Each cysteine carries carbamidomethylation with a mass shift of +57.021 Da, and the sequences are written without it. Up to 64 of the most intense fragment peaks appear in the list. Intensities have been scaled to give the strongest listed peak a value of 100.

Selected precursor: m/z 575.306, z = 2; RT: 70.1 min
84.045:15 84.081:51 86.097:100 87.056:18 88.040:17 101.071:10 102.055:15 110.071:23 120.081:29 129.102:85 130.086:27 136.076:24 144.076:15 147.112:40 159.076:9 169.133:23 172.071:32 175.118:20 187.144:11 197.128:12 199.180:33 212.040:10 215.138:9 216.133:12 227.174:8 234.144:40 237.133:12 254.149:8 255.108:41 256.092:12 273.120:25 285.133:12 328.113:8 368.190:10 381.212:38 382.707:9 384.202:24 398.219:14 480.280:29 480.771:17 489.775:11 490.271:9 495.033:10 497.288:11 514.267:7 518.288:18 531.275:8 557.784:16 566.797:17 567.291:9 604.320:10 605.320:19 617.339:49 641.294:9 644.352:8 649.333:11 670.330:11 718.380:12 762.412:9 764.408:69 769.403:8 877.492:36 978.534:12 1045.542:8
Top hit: NGTLFHVFSK, probability 99%
Molecular formula: C54H80N14O14 | Monoisotopic mass: 1148.5978 Da | Explained intensity: 75% | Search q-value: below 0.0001 | Protein match: L-aspartate/L-glutamate permease (BATR1942_15180, A0ABN3ZE36) | Residues whose order the peaks leave open: none
Peak labels:
y1: 147.112
y2: 234.144
y3: 381.212
y4: 480.280
y5: 617.339
y6: 764.408
y6++: 382.707
y7: 877.492
y8: 978.534
y8++: 489.775
y9++: 518.288
b2: 172.071
b3: 273.120
b6: 670.330
b7: 769.403
y1-H2O: 129.102
y1-NH3: 130.086
y2-H2O: 216.133
y8-H2O++: 480.771
b3-H2O: 255.108
b3-NH3: 256.092
b4-H2O: 368.190
a1: 87.056
a2: 144.076
p-NH3++: 566.797
int GT: 159.076
int TL-CO: 187.144
int TL-H2O: 197.128
int TL: 215.138
int HV: 237.133
int FH: 285.133
int FHV: 384.202
int LFH: 398.219
int LFHV: 497.288
immonium K-NH3: 84.081
immonium L/I: 86.097
immonium H: 110.071
immonium F: 120.081

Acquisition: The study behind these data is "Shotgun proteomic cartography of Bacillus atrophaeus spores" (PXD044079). The sample material stems from Bacillus atrophaeus ATCC 9372. Conditions of this sample: strain: ATCC 9372; material: spores; extract: SDS-PAGE single band, trypsin digest. Proteins were digested with trypsin. Data acquired on Q Exactive HF.